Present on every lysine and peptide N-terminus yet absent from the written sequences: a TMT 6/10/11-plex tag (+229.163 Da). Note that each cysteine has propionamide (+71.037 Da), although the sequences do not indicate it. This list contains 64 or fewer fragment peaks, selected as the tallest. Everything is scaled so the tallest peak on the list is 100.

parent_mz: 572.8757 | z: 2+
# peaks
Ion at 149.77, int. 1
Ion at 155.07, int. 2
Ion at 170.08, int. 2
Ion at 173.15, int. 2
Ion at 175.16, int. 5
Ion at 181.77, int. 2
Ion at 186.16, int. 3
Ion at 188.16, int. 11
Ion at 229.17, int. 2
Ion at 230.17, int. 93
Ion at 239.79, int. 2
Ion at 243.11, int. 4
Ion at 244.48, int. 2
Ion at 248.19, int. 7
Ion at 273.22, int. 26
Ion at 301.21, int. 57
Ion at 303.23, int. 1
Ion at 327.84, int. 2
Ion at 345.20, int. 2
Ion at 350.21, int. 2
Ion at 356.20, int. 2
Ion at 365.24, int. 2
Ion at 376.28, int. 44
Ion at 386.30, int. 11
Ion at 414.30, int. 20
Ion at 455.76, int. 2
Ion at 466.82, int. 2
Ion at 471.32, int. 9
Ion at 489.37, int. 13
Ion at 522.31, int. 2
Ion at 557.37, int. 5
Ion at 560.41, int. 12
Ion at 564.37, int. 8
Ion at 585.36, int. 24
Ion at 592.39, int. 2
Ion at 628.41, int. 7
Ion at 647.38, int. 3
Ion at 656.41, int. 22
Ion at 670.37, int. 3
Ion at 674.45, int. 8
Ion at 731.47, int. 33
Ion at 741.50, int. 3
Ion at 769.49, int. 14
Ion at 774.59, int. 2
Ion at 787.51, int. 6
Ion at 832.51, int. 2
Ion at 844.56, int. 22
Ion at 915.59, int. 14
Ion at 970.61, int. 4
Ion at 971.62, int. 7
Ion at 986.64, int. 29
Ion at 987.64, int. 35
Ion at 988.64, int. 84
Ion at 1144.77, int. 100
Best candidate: AIGNALK, probability 99%
Calculated mass: 1143.7381 Da | Matched intensity: 69% | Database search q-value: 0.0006 | From protein: ATP synthase peripheral stalk subunit d, mitochondrial (Atp5pd, Q9DCX2) | Position in protein: 26-32 | Precursor neutral mass: 1143.737 Da | Residues the ladder does not order: none
Matched peaks: 230.17 [intact tag], 243.11 [GNA internal], 273.22 [a1], 301.21 [b1], 356.20 [IGNA internal], 376.28 [y1], 386.30 [a2], 414.30 [b2], 471.32 [b3], 489.37 [y2], 557.37 [a4], 560.41 [y3], 564.37 [parent-17^2], 585.36 [b4], 628.41 [a5], 656.41 [b5], 674.45 [y4], 731.47 [y5], 741.50 [a6], 769.49 [b6], 844.56 [y6], 1144.77 [parent]

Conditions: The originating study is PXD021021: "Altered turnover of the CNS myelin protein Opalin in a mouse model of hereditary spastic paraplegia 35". Sample species: Mus musculus. Sample conditions: material: brain myelin; mixed conditions: wild type and FA2H knockout at 6, 13 and 17 months. Digestion: trypsin. Data acquired on LTQ Orbitrap Velos. Note that fragments of known charge are reported as if singly charged.